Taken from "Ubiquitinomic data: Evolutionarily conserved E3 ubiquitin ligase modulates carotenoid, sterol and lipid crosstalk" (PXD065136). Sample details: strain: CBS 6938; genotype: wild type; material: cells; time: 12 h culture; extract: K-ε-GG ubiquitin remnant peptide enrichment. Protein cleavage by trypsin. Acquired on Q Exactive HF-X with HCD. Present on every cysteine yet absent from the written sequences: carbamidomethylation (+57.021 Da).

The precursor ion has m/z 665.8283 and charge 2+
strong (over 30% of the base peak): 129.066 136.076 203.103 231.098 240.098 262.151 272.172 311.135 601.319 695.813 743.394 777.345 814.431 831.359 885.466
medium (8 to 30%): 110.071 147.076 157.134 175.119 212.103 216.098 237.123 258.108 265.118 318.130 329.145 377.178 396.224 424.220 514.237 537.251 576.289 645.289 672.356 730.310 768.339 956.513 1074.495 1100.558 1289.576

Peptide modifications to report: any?
No modification to report.

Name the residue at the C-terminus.
Lysine, K.

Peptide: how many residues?
It has 14 residues.

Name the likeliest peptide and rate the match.
TESGAAAAAPVEEK, 99%

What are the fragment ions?
- y5, 601.319
- b2, 231.098
- a2, 203.103
- y8, 814.431
- y7, 743.394
- y9, 885.466
- y6, 672.356
- y12, 1100.558
- b3, 318.130
- int SGA, 216.098
- y10, 956.513

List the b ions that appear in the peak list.
b2 and b3.